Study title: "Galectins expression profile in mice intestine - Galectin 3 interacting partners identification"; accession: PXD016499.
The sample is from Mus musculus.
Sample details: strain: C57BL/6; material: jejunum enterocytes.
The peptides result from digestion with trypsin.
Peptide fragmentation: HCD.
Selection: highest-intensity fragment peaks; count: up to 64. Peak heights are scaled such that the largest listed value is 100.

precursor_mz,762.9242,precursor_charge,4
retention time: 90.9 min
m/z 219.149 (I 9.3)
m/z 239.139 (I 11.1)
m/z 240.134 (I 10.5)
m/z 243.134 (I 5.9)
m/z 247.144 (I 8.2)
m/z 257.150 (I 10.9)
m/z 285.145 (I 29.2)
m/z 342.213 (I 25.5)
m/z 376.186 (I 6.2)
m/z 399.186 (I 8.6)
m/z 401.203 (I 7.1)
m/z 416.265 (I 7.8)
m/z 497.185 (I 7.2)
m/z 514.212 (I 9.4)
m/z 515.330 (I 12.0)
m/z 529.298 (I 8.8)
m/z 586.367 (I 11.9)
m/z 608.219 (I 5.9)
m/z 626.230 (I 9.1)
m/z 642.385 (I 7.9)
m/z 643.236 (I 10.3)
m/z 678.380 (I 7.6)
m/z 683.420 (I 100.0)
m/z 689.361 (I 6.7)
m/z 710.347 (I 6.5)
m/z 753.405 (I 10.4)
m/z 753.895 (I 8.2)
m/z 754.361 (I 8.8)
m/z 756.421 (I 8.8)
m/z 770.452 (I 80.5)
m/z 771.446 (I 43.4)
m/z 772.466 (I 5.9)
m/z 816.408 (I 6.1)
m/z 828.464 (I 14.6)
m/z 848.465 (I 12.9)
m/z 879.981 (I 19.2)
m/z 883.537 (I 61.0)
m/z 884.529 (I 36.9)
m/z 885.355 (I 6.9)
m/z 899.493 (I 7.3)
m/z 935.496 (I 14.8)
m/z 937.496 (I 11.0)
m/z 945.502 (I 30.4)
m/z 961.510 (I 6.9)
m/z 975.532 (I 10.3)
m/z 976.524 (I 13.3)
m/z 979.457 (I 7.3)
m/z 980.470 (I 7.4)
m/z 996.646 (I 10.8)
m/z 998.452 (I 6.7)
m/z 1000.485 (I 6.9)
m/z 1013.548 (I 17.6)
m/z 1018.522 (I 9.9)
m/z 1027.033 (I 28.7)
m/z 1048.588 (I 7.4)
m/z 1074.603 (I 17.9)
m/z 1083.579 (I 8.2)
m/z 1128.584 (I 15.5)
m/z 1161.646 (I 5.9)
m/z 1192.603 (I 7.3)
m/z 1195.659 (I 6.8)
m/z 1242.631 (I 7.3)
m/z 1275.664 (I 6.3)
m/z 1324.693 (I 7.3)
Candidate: FVEKPQVFVSNKINAGMYILSPAVLQR
Conf.: 99%
Modifications: none | Formula: C141H226N36O37S | Precursor error: +1.5 ppm | Share of listed intensity explained: 49% | Cleavages seen: 15 of 26 | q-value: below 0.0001 | Source protein: Mannose-1-phosphate guanylyltransferase catalytic subunit beta (Gmppb, Q8BTZ7) | Residues: 159-185 | Organism: Mus musculus
Fragment matches:
219.149  a2
247.144  b2
342.213  y6^2
376.186  b3
416.265  y3
515.330  y4
586.367  y5
683.420  y6
770.452  y7
828.464  b7
879.981  b16^2
883.537  y8
945.502  b17^2
975.532  b8
1018.522  b18-NH3^2
1027.033  b18^2
1074.603  b9
1083.579  b19^2
1275.664  b11